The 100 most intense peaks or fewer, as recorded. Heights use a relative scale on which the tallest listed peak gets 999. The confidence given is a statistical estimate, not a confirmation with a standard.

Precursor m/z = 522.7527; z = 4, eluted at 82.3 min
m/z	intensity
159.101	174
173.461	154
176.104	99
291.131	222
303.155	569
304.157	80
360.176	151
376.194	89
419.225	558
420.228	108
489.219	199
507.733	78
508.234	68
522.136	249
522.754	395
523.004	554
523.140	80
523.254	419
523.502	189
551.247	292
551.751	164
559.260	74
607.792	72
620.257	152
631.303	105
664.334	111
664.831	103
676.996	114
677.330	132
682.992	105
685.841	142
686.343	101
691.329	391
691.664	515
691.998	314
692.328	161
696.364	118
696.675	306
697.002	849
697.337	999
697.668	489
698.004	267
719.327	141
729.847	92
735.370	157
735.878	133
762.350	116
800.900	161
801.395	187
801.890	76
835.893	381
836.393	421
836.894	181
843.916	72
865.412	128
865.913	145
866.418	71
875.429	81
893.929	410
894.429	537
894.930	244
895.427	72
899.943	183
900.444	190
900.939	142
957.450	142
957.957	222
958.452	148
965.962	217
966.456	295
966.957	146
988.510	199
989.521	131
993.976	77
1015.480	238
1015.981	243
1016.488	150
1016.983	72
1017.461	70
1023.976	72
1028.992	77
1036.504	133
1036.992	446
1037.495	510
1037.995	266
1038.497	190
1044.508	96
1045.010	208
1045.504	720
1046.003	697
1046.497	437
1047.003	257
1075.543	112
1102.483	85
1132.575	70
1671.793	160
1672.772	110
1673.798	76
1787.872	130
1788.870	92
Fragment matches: 376.194 (y4), 159.101 (z1), 303.155 (z3), 360.176 (z4), 489.219 (z5), 620.257 (z6), 719.327 (z7), 957.450 (z9), 507.733 (z10++), 551.247 (z11++), 607.792 (z12++), 664.334 (z13++), 729.847 (z14++), 835.893 (z16++), 899.943 (z17++), 176.104 (c2), 291.131 (c3), 419.225 (c4), 631.303 (c6), 762.350 (c7), 875.429 (c8), 988.510 (c9), 1075.543 (c10), 1132.575 (c11), 735.370 (c14++), 800.900 (c15++), 865.412 (c16++), 893.929 (c17++), 965.962 (c19++), 1671.793 (z16+H), 522.754 (precursor++++), 304.157 (z3 M+1), 420.228 (c4 M+1), 508.234 (z10++ M+1), 523.004 (precursor++++ M+1), 523.254 (precursor++++ M+2), 523.502 (precursor++++ M+3), 551.751 (z11++ M+1), 664.831 (z13++ M+1), 735.878 (c14++ M+1), 801.395 (c15++ M+1), 801.890 (c15++ M+2), 836.393 (z16++ M+1), 836.894 (z16++ M+2), 865.913 (c16++ M+1), 866.418 (c16++ M+2), 894.429 (c17++ M+1), 894.930 (c17++ M+2), 895.427 (c17++ M+3), 900.444 (z17++ M+1), 900.939 (z17++ M+2), 958.452 (z9 M+1), 966.456 (c19++ M+1), 966.957 (c19++ M+2), 989.521 (c9 M+1)
Possible identities:
- SADKDPMLLSGTHVMEGSGR - 0.99
Mods: none; Intensity explained: 49%; Cleavages seen: 15 of 19; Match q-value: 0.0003; Source protein: Calcium-transporting ATPase (Atp2b3, Q0VF55); Position in protein: 254-273; Organism: Mus musculus; Measured neutral mass: 2086.982 Da; Order taken from the database: S1-A2, D5-P6, T12-H13, S18-G19

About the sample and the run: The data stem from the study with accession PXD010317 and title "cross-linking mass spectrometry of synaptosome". Sampled organism(s): Mus musculus. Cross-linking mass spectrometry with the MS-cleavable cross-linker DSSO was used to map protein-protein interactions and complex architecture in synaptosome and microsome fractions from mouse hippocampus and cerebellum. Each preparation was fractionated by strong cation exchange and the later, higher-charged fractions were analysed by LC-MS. Digestion was done with trypsin. Setup: LTQ Orbitrap Elite, ETD.